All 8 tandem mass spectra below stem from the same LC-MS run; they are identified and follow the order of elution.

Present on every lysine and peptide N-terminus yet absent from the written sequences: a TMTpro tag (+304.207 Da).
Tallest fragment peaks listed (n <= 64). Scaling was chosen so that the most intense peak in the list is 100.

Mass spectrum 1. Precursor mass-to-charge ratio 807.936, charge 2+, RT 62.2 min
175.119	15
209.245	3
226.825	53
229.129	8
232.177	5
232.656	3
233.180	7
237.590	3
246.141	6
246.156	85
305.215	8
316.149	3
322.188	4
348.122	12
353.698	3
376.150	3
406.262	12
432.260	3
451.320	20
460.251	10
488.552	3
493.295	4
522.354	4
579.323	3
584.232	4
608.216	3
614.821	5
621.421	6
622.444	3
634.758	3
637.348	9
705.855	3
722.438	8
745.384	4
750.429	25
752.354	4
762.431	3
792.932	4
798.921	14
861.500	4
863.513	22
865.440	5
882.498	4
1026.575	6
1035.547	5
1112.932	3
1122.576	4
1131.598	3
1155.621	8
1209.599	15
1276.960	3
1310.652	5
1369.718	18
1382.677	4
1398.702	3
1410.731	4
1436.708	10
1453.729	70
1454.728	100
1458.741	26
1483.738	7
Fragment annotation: 175.119 y1; 246.156 y2; 460.251 y4; 752.354 y6; 865.440 y7; 1035.547 y9; 1122.576 y10; 1209.599 y11; 406.262 b1; 493.295 b2; 637.348 b4; 750.429 b5; 863.513 b6; 1026.575 b7; 1155.621 b8; 1369.718 b10; 229.129 y2-NH3; 722.438 a5; 305.215 whole tag
Likeliest peptide: TSSGILYEVDAR
Match confidence: 99%

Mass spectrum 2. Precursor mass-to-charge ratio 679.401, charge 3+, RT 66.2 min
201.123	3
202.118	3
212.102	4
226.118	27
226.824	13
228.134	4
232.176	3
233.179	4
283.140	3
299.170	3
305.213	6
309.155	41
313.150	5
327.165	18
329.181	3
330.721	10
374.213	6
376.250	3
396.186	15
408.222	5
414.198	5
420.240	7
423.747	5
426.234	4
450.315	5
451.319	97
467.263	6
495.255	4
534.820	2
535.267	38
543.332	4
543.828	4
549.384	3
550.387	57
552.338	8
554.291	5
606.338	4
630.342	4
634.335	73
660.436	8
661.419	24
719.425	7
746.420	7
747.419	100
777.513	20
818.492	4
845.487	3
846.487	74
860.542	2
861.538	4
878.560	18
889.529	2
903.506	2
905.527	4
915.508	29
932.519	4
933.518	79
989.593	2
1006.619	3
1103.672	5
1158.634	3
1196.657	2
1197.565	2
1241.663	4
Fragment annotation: 451.319 y1; 550.387 y2; 777.513 y4; 878.560 y5; 1006.619 y6; 1103.672 y7; 552.338 y7++; 420.240 b1; 535.267 b2; 634.335 b3; 747.419 b4; 846.487 b5; 933.518 b6; 1158.634 b8; 660.436 y3-H2O; 661.419 y3-NH3; 860.542 y5-H2O; 861.538 y5-NH3; 989.593 y6-NH3; 543.332 y7-H2O++; 543.828 y7-NH3++; 915.508 b6-H2O; 1241.663 b9-H2O; 606.338 a3; 719.425 a4; 818.492 a5; 905.527 a6; 201.123 int(TV); 226.118 int(PQ); 228.134 int(VQ); 309.155 int(PQT-H2O); 313.150 int(SPQ); 327.165 int(PQT); 329.181 int(QTV); 414.198 int(SPQT); 426.234 int(PQTV); 554.291 int(PQTVQ); 305.213 whole tag
Likeliest peptide: DDVIVSPQTVQVK
Match confidence: 99%

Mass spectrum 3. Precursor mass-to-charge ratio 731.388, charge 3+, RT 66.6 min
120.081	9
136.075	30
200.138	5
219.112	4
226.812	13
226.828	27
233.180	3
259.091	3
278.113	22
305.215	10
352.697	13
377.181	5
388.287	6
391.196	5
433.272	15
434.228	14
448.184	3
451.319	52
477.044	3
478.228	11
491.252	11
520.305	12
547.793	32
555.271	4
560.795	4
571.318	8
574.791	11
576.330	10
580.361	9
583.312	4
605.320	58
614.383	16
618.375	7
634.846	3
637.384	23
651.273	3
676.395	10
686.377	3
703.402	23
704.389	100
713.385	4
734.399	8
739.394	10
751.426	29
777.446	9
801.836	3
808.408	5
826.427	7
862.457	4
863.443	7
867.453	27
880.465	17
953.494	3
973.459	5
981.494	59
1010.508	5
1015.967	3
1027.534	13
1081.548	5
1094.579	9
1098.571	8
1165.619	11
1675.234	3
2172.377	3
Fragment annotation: 451.319 y1; 580.361 y2; 637.384 y3; 751.426 y4; 880.465 y5; 1027.534 y6; 1098.571 y7; 605.320 b3; 704.389 b4; 867.453 b5; 981.494 b6; 1094.579 b7; 1165.619 b8; 734.399 y4-NH3; 862.457 y5-H2O; 863.443 y5-NH3; 1010.508 y6-NH3; 1081.548 y7-NH3; 686.377 b4-H2O; 676.395 a4; 953.494 a6; 219.112 int(AF); 278.113 int(YN); 377.181 int(VYN); 391.196 int(QVY); 448.184 int(FENG); 120.081 imm(F); 136.075 imm(Y); 305.215 whole tag
Likeliest peptide: DGQVYNIAFENGEK
Match confidence: 99%

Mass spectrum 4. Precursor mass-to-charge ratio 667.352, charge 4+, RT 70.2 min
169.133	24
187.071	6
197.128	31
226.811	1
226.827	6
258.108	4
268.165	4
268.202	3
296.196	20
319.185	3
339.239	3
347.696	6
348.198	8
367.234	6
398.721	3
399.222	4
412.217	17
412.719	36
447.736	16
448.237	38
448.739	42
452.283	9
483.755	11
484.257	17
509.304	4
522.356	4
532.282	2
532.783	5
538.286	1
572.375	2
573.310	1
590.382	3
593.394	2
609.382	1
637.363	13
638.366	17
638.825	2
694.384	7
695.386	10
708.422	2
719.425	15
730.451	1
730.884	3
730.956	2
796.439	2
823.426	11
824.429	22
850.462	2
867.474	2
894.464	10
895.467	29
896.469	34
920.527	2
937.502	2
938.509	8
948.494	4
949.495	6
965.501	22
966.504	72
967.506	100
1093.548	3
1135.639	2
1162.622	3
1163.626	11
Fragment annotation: 522.356 y2; 593.394 y3; 708.422 y4; 938.509 y6; 538.286 y7++; 638.825 y9++; 730.884 y11++; 590.382 b3; 719.425 b4; 850.462 b5; 1093.548 b8; 572.375 b3-H2O
Likeliest peptide: LATEMGADLAINSHTEDAAK
Match confidence: 90%

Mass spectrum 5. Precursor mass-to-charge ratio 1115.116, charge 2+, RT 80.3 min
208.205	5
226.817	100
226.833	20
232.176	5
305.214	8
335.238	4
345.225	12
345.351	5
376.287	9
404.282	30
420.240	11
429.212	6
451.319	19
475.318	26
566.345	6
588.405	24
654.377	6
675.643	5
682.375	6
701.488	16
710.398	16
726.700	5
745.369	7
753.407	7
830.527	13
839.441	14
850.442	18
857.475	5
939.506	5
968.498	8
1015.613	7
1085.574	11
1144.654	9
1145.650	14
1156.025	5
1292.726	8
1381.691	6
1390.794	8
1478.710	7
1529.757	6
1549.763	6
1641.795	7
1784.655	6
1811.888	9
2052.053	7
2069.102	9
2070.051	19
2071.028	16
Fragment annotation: 451.319 y1; 566.345 y2; 710.398 y4; 839.441 y5; 1085.574 y7; 404.282 b1; 475.318 b2; 588.405 b3; 701.488 b4; 830.527 b5; 1015.613 b7; 1144.654 b8; 1390.794 b10; 1381.691 y10-H2O; 376.287 a1; 305.214 whole tag
Likeliest peptide: VALIENAEFVEGSDK
Match confidence: 99%
Further peaks fit a co-eluting peptide: DYVASQGGLADYINDIGR, 2+, precursor 1116.07. Ions: 345.225 y3; 682.375 b3; 753.407 b4; 850.442 y7; 968.498 b6; 1478.710 y14; 1549.763 y15; 1811.888 y17

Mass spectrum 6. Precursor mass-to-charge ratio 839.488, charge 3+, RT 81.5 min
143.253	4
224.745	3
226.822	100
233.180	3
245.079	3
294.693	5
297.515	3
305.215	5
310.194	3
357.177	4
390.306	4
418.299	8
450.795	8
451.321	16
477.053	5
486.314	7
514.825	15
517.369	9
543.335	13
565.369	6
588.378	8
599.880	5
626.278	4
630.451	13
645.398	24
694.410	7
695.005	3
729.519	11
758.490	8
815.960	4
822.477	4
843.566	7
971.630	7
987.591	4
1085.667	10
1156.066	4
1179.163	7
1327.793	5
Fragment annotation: 451.321 y1; 588.378 y2; 294.693 y2++; 645.398 y3; 758.490 y4; 987.591 y6; 418.299 b1; 517.369 b2; 630.451 b3; 729.519 b4; 843.566 b6; 971.630 b8; 1085.667 b10; 1327.793 b12; 390.306 a1; 357.177 int(GGLE); 305.215 whole tag
Likeliest peptide: IVIVGGGAGGLEMATQLGHK
Match confidence: 99%

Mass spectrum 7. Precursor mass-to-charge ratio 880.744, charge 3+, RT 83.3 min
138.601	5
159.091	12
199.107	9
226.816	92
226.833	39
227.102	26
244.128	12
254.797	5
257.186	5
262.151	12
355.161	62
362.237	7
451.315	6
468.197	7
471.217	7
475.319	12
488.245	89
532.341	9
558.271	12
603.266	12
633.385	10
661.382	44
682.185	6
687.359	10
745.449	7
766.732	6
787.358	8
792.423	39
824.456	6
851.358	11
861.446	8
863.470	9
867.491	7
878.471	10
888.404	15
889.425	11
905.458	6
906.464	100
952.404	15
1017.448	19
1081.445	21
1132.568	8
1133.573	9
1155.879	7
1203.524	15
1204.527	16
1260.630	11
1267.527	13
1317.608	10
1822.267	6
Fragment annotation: 262.151 y2; 488.245 y4; 603.266 y5; 851.358 y7; 952.404 y8; 1081.445 y9; 1267.527 y10; 362.237 b1; 475.319 b2; 532.341 b3; 661.382 b4; 792.423 b5; 906.464 b6; 1132.568 b8; 1260.630 b9; 471.217 y4-NH3; 787.358 y7-CH4SO; 888.404 y8-CH4SO; 468.197 y8-NH3++; 1017.448 y9-CH4SO; 1203.524 y10-CH4SO; 633.385 a4; 878.471 a6; 199.107 int(PE-CO); 227.102 int(PE); 355.161 int(PEQ); 159.091 imm(W); 1133.573 b8 13C; 1204.527 y10-CH4SO 13C
Likeliest peptide: GLGEMNPEQLWETTM[+15.9949]DPESR
Match confidence: 99%

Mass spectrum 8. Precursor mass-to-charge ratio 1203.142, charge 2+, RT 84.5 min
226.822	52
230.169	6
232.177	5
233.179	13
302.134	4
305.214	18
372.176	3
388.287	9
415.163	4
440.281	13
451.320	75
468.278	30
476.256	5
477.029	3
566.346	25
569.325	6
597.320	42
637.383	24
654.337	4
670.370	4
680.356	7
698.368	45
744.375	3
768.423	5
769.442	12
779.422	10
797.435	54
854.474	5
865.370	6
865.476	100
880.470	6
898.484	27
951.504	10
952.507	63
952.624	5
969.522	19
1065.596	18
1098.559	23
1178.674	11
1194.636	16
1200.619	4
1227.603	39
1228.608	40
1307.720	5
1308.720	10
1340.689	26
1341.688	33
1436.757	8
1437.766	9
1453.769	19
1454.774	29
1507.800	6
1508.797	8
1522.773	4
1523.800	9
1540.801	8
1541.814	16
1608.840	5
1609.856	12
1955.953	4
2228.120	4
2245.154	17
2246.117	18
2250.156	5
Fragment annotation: 451.320 y1; 566.346 y2; 637.383 y3; 768.423 y4; 865.476 y5; 952.507 y6; 1065.596 y7; 1178.674 y8; 1307.720 y9; 1436.757 y10; 1507.800 y11; 1608.840 y12; 468.278 b1; 597.320 b2; 698.368 b3; 797.435 b4; 898.484 b5; 969.522 b6; 1098.559 b7; 1227.603 b8; 1340.689 b9; 1453.769 b10; 1540.801 b11; 680.356 b3-H2O; 779.422 b4-H2O; 880.470 b5-H2O; 951.504 b6-H2O; 440.281 a1; 569.325 a2; 670.370 a3; 769.442 a4; 1194.636 p-NH3++; 302.134 int(TAE); 372.176 int(EEL); 415.163 int(PMAD); 305.214 whole tag; 1228.608 b8 13C; 1341.688 b9 13C; 1437.766 y10 13C; 1454.774 b10 13C; 1508.797 y11 13C
Likeliest peptide: YETVTAEELLSPMADK
Match confidence: 99%

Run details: Proteins were proteolysed with trypsin. Run on Orbitrap Fusion Lumos.